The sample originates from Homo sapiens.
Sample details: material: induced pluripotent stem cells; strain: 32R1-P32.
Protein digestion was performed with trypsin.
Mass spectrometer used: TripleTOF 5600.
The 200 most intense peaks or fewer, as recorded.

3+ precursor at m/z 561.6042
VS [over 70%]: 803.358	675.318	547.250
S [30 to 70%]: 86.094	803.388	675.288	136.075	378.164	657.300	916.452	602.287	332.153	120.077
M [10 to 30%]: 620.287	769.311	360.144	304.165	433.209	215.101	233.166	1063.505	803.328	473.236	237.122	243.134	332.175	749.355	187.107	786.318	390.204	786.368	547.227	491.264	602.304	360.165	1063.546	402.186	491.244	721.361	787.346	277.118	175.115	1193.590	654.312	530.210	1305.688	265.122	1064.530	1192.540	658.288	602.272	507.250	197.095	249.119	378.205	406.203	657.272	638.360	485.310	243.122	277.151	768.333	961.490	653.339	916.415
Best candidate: (ac)-ATYLEFIQQNEER, probability 99%
Elemental formula: C74H111N19O26; Intensity explained: 57%; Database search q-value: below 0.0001; Protein match: Protein transport protein Sec23B (SEC23B, Q15437); Location: 2-14; Residues whose order the peaks leave open: A1-T2, E12-R13
Explained peaks: y2 (304.165), y3 (433.209), y4 (547.250), y5 (675.318), y6 (803.358), y6(2+) (402.186), y7 (916.452), y8 (1063.505), y9 (1192.540), b2 (215.101), b3 (378.164), b4 (491.244), b5 (620.287), y4-17 (530.210), y4-18(2+) (265.122), y5-18 (657.300), y5-17 (658.288), b2-18 (197.095), b4-18 (473.236), b5-18 (602.287), b6-18 (749.355), a2 (187.107), int LE (243.134), int EF (277.118), int YL (277.151), int LEF (390.204), imm. L/I (86.094), imm. F (120.077), imm. Y (136.075)